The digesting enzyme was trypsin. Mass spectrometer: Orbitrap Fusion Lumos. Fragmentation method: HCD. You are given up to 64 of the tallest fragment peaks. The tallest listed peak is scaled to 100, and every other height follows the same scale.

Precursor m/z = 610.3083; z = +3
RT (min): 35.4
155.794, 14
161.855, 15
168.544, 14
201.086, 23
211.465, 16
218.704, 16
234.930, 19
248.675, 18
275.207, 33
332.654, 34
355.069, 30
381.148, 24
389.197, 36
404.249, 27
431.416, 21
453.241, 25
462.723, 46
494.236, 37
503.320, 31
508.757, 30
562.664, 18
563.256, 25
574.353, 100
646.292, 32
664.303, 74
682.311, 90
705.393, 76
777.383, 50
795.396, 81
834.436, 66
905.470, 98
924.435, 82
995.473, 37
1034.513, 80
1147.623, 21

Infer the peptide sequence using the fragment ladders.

Precursor: m/z 610.3083; charge: 3+; neutral mass: 1827.903 Da.

y series from the C-terminal end, starting value H2O + H+ (19.018):
y2 275.207: +256.189 = perhaps K + K
y3 404.249: +129.042 = E
y4 503.320: +99.071 = V
y5 574.353: +71.033 = A
y6 705.393: +131.040 = M
y7 834.436: +129.043 = E
y8 905.470: +71.034 = A
y9 1034.513: +129.043 = E
From the last y ion up to MH+: 794.40 = residues not identified by this step

b series, read from the N-terminus, starting from a proton (1.007):
b? 381.148: +380.141 = residues not identified by this step
b? 494.236: +113.088 = L/I
b? 682.311: +188.075 = a mass that would fit G + M, or S + T
b? 795.396: +113.085 = L/I
b? 924.435: +129.039 = E
b? 995.473: +71.038 = A

Sequence with mass gaps: [380.141 Da]L[188.075 Da]LEAEMAVE[256.189 Da]. Any L could be I.

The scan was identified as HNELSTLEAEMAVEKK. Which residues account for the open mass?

380.141 = HNE (calculated 380.144)
188.075 = ST (calculated 188.080)
256.189 = KK (calculated 256.190)
Whole peptide: calculated 1827.904 Da, measured 1827.903.

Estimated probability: 0.99
What each peak is: 201.086: internal EA, 275.207: y2, 332.654: b6-18^2, 381.148: b3, 389.197: b7-18^2, 404.249: y3, 453.241: y8^2, 462.723: b8^2, 494.236: b4, 503.320: y4, 508.757: y9-18^2, 563.256: b5-18, 574.353: y5, 664.303: b6-18, 682.311: b6, 705.393: y6, 777.383: b7-18, 795.396: b7, 834.436: y7, 905.470: y8, 924.435: b8, 995.473: b9, 1034.513: y9